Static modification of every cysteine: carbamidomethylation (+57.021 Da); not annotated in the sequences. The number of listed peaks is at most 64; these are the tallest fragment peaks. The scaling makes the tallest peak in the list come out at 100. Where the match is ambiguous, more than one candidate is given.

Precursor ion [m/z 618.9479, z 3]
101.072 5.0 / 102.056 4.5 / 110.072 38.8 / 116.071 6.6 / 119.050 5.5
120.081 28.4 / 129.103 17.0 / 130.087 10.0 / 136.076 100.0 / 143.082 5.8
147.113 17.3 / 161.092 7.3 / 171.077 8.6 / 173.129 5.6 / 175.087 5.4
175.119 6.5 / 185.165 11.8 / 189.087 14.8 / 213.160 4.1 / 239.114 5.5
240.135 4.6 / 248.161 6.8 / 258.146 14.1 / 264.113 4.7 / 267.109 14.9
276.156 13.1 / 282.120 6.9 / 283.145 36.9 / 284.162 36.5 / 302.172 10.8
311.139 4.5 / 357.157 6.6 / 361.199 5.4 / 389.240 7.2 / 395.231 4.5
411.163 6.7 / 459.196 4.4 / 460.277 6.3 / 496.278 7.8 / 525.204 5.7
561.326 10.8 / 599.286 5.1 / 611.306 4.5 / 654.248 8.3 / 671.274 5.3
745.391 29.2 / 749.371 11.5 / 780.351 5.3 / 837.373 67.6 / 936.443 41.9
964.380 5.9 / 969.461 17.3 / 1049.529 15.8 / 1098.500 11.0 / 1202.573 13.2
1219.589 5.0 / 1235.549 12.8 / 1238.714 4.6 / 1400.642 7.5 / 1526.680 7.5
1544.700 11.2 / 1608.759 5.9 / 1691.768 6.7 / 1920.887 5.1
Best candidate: YFSGHENEQW[Oxidation]TAIEK [0.75]; or something unlisted [0.25]
Peaks accounted for: 147.113 y1 | 276.156 y2 | 389.240 y3 | 460.277 y4 | 561.326 y5 | 1400.642 y11 | 1544.700 y13 | 1691.768 y14 | 311.139 b2 | 964.380 b8 | 129.103 y1-H2O | 130.087 y1-NH3 | 258.146 y2-H2O | 745.391 y6-H2O | 1526.680 y13-H2O | 283.145 a2 | 239.114 internal HE-CO | 267.109 internal HE | 282.120 internal SGH | 411.163 internal SGHE | 101.072 immonium Q | 102.056 immonium E | 110.072 immonium H | 120.081 immonium F | 136.076 immonium Y

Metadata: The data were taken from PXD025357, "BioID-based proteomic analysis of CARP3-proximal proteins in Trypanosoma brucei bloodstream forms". The biological source of the sample is Trypanosoma brucei. Recorded for this sample: material: cells; time: bloodstream form. Digestion protease: trypsin. Mass spectrometer: Q Exactive. These are deconvoluted peaks, so an ion of higher charge, the precursor included, can appear at its 1+ m/z.